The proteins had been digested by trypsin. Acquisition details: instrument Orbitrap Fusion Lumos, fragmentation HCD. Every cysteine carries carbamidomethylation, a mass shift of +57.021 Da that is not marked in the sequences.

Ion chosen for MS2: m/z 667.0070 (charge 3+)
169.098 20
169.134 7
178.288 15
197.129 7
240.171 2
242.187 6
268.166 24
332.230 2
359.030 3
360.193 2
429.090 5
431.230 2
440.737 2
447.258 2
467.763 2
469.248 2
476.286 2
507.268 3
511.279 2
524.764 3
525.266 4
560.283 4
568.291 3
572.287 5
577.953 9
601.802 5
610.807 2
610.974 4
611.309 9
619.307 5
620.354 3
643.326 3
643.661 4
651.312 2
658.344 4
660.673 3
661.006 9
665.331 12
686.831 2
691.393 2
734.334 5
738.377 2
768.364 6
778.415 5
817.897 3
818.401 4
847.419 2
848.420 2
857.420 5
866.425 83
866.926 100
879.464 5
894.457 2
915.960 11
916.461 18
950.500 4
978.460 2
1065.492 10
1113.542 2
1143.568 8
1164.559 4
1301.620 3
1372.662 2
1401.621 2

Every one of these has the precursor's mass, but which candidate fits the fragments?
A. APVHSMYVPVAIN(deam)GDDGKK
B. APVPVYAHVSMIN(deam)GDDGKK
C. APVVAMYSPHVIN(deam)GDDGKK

B, APVPVYAHVSMIN(deam)GDDGKK. Matched b and y ions per candidate: 9 for A, 20 for B and 10 for C.

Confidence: 99%
Matched peaks: 169.098 -> b2, 169.134 -> int PV-CO, 197.129 -> int PV, 240.171 -> a3, 268.166 -> b3, 332.230 -> y3, 360.193 -> int PVY, 431.230 -> int PVYA, 447.258 -> y4, 467.763 -> b9²⁺, 511.279 -> b10²⁺, 568.291 -> int PVYAH, 577.953 -> y16³⁺, 610.974 -> y17³⁺, 619.307 -> y6, 643.326 -> y18³⁺, 643.661 -> y18³⁺ 13C, 651.312 -> y12²⁺, 661.006 -> precursor-H2O³⁺, 686.831 -> y13²⁺, 734.334 -> y7, 768.364 -> y14²⁺, 817.897 -> y15²⁺, 818.401 -> y15²⁺ 13C, 847.419 -> y8, 857.420 -> y16-H2O²⁺, 866.425 -> y16²⁺, 866.926 -> y16²⁺ 13C, 915.960 -> y17²⁺, 916.461 -> y17²⁺ 13C, 978.460 -> y9, 1065.492 -> y10, 1164.559 -> y11, 1301.620 -> y12, 1372.662 -> y13